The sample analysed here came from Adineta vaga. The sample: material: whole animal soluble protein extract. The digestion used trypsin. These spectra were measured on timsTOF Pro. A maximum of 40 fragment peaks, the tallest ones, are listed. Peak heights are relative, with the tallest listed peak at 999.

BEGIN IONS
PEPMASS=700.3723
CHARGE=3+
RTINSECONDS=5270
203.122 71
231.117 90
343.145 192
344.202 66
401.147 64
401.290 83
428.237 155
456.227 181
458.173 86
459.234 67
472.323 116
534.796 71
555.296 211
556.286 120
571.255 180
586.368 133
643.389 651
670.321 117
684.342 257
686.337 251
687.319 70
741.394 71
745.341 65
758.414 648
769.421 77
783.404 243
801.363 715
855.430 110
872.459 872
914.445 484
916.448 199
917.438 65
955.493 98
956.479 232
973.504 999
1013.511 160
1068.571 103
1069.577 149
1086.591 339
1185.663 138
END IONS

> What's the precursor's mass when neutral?
2098.095 Da, i.e. (m/z − 1.00728) × 3.

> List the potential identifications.
MVLDPMGGIVLTNDGNAILR (99%)

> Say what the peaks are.
a2 (203.122); b2 (231.117); int(PMGG) (343.145); b3 (344.202); int(DPMG) (401.147); y3 (401.290); int(PMGGI) (456.227); b4 (459.234); y4 (472.323); y10-H2O++ (534.796); int(PMGGIV) (555.296); b5 (556.286); y5 (586.368); y6 (643.389); b6 (687.319); y7-NH3 (741.394); y7 (758.414); b8 (801.363); y8-NH3 (855.430); y8 (872.459); b9 (914.445); y9-H2O (955.493); y9-NH3 (956.479); y9 (973.504); b10 (1013.511); y10-H2O (1068.571); y10-NH3 (1069.577); y10 (1086.591); y11 (1185.663)

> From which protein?
T-complex protein 1 subunit gamma (EDS130_LOCUS12986, A0A814BN52, Adineta ricciae), residues 54 to 73; number of other genes with the same peptide: 9.

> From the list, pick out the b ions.
b2, b3, b4, b5, b6, b8, b9 and b10.

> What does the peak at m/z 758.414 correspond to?
That peak, m/z 758.414, is y7: the last 7 residues (DGNAILR), charge 1+.

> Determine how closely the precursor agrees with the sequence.
The calculated m/z comes out at 700.3711, for an error of +1.7 ppm.